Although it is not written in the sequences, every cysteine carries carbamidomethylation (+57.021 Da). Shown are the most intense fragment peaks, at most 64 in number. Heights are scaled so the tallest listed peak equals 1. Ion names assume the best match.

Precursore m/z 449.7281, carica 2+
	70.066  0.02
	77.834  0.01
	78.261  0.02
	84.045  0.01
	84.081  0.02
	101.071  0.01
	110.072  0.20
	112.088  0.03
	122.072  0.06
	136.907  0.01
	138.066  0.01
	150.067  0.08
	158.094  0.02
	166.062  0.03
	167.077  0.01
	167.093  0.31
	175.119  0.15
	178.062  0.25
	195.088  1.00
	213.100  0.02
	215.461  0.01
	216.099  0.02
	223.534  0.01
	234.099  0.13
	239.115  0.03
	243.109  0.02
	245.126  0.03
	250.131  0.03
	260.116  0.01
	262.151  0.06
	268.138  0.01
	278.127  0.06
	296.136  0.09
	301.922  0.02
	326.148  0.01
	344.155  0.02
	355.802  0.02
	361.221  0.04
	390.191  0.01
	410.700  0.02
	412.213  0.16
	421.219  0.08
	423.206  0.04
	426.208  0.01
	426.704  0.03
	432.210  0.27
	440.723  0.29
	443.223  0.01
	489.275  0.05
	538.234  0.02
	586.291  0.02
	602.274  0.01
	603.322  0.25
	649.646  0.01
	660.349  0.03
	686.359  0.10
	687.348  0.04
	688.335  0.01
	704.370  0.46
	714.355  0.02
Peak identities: 175.12 -> y1, 262.15 -> y2, 361.22 -> y3, 489.28 -> y4, 603.32 -> y5, 704.37 -> y6, 421.22 -> y7++, 195.09 -> b2, 296.14 -> b3, 538.23 -> b5, 158.09 -> y1-NH3, 245.13 -> y2-NH3, 586.29 -> y5-NH3, 686.36 -> y6-H2O, 687.35 -> y6-NH3, 412.21 -> y7-H2O++, 278.13 -> b3-H2O, 167.09 -> a2, 268.14 -> a3, 440.72 -> precursor-H2O++, 216.10 -> TN internal, 239.12 -> HT internal, 243.11 -> NQ internal, 326.15 -> TNQ-H2O internal, 344.16 -> TNQ internal, 443.22 -> TNQV internal, 84.05 -> immonium Q-NH3, 101.07 -> immonium Q, 110.07 -> immonium H, 112.09 -> immonium R-NH3
Sequences that fit:
1) GHTNQVSR	0.99
Elemental formula: C35H59N15O13; Calculated mass: 897.4417 Da; Cleavages seen: 7 of 7; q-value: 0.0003; Organism: Homo sapiens; Precursor neutral mass: 897.442 Da; Order not shown by the fragments: none

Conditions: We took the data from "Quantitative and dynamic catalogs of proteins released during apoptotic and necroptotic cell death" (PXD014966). The sample was prepared from Homo sapiens. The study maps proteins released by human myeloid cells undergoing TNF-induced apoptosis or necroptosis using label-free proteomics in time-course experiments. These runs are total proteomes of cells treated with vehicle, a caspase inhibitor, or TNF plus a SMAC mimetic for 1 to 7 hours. Conditions of this sample: time: 7 h; method: label-free. Digestion enzyme: trypsin. Peptide fragmentation: HCD.